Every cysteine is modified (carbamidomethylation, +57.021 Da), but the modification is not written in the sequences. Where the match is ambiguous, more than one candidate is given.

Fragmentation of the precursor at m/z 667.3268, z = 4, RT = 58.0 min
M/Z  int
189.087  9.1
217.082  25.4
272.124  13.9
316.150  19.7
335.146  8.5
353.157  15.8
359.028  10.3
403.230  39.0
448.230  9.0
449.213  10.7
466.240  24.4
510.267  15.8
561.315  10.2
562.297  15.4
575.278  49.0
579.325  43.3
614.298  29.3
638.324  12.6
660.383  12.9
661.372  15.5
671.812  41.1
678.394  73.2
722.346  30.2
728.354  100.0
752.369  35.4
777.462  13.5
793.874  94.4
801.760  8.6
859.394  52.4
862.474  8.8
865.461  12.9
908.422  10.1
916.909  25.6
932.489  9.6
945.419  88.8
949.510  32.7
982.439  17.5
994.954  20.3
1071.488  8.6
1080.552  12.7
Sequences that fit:
* QSHILVVGDMMLDRYWFGDVER, secure, 99%
Modifications: none; Intensity explained: 84%; Bonds covered: 16 of 21; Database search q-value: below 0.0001; Protein match: D-beta-D-heptose 7-phophosphate kinase (hldA, Q0KDH1); Protein positions: 13-34; Protein's organism: Cupriavidus necator; Residues whose order the peaks leave open: Q1-H3, G18-D19, V20-R22
Interpreted peaks:
272.124  internal-VGD
335.146  b3-H2O
353.157  b3
403.230  y3
448.230  b4-H2O
449.213  b4-NH3
466.240  b4
561.315  b5-H2O
562.297  b5-NH3
575.278  y5
579.325  b5
614.298  y9++
660.383  b6-H2O
661.372  b6-NH3
671.812  y10++
678.394  b6
722.346  y6
728.354  y11++
777.462  b7
793.874  y12++
859.394  y13++
908.422  y7
916.909  y14++
932.489  b9-NH3
945.419  y15++
949.510  b9
994.954  y16++
1071.488  y8
1080.552  b10

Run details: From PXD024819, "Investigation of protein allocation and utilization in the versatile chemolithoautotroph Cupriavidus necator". Taxon: Cupriavidus necator H16. The sample: strain: H16 (DSM 428); genome: GCA_000009285.2; material: whole cells; setting: chemostat steady state; medium: minimal medium, ammonium limitation (fructose carbon source); dilution rate: 0.20 per hour. The peptides come from proteins digested with trypsin. Spectra were recorded on Q Exactive HF using HCD fragmentation.